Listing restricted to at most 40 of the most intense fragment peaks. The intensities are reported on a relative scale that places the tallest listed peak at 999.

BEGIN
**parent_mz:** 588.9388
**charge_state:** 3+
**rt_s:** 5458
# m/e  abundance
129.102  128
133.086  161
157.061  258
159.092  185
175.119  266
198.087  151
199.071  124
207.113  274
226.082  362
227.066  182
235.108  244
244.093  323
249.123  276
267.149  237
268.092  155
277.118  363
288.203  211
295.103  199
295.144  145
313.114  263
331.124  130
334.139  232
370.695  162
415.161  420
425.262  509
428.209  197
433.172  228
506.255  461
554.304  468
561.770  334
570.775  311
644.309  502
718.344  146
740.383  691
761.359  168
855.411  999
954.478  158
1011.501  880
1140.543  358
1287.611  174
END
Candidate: [Acetyl]-SNSFFEGVDWEHIR 99%
Molecular formula: C80H109N21O25; Precursor mass error: +2.4 ppm; Protein's organism: Homo sapiens; Neutral mass: 1763.795 Da
Interpreted peaks:
159.092 imm W
175.119 y1
207.113 internal SF-CO
226.082 b2-H2O
227.066 b2-NH3
235.108 internal SF
244.093 b2
249.123 internal FE-CO
267.149 internal FF-CO
277.118 internal FE
288.203 y2
295.144 internal FF
313.114 b3-H2O
331.124 b3
334.139 internal FEG
370.695 y5²⁺
425.262 y3
428.209 y6²⁺
506.255 y8²⁺
554.304 y4
561.770 y9-H2O²⁺
570.775 y9²⁺
644.309 y10²⁺
740.383 y5
761.359 y12²⁺
855.411 y6
954.478 y7
1011.501 y8
1140.543 y9
1287.611 y10

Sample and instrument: organism=Homo sapiens. Conditions of this sample: strain: A549; material: cells; treatment: TNF-alpha; extract: FLAG-TNF receptor complex pull-down, in-gel digestion; method: SILAC labelling; fraction: 5. The sample was digested using trypsin. The technique used to fragment the peptides was HCD.